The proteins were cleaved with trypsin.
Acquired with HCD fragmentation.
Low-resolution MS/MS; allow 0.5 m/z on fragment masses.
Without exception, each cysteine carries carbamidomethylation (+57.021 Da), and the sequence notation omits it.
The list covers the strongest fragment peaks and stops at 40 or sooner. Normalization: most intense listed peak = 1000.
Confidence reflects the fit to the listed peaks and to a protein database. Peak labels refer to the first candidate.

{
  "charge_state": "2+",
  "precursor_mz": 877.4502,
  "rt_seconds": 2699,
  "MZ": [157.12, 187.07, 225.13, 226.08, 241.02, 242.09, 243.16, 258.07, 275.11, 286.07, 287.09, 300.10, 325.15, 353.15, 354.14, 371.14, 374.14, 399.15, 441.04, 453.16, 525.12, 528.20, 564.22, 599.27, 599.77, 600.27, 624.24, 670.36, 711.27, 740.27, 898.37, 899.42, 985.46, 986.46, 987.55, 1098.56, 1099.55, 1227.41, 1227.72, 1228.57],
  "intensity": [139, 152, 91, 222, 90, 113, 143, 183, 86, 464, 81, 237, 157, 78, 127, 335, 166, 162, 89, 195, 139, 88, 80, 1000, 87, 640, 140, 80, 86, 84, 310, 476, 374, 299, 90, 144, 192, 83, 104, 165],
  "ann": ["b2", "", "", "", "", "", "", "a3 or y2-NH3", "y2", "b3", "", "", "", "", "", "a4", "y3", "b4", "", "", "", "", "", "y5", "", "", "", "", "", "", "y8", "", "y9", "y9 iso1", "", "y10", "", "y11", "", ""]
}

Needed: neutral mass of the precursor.
With 1.00728 as the proton mass, (m/z − 1.00728) × 2 = 1752.886 Da.

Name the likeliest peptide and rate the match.
VGELQELSPSDPQVQK [near certain, 99%]

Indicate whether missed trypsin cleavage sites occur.
None present.